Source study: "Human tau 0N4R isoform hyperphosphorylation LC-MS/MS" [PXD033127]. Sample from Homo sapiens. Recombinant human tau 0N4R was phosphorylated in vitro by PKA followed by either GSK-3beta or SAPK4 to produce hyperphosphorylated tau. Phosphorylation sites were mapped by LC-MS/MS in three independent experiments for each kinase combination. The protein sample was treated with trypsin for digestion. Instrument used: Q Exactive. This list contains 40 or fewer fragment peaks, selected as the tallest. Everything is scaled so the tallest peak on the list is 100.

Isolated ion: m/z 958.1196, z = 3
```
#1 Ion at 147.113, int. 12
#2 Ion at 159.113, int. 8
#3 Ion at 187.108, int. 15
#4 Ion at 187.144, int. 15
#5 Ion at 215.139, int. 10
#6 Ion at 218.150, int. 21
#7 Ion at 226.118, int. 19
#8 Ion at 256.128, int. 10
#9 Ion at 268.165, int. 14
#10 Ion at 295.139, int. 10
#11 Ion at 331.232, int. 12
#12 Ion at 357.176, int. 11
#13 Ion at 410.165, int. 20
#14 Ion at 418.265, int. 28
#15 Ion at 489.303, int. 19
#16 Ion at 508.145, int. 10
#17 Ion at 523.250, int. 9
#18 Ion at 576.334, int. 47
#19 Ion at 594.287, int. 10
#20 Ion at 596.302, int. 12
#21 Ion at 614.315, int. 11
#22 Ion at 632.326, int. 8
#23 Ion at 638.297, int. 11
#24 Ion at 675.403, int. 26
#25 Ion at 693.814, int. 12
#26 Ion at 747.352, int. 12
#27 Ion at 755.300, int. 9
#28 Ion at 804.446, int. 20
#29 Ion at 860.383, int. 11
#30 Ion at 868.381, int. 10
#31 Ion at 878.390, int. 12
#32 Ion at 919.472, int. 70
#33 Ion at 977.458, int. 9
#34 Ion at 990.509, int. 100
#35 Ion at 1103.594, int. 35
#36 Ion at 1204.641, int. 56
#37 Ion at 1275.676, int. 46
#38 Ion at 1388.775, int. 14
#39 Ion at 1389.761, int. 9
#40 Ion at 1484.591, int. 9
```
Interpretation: VSSTGSIDMVDS(ph)PQLATLADEVSASLAK
How sure: 99%
Modified residues: phosphorylation on S12; Formula: C117H199N30O49PS; Precursor mass error: -3.2 ppm; Share of listed intensity explained: 83%; Species: Homo sapiens; Observed mass: 2871.337 Da; Residues whose order the peaks leave open: V1-S2, S3-I7, D11-Q14
Annotation: y1 147.113 | a2 159.113 | b2 187.108 | internal TL-CO 187.144 | internal TL 215.139 | y2 218.150 | internal PQ 226.118 | b3-H2O 256.128 | y3 331.232 | b4-H2O 357.176 | y4 418.265 | y5 489.303 | internal DS(ph)PQ 508.145 | y6 576.334 | b7-H2O 614.315 | b7 632.326 | y7 675.403 | b8 747.352 | y8 804.446 | b9-H2O 860.383 | b9 878.390 | y9 919.472 | b10 977.458 | y10 990.509 | y11 1103.594 | y12 1204.641 | y13 1275.676 | b14 1484.591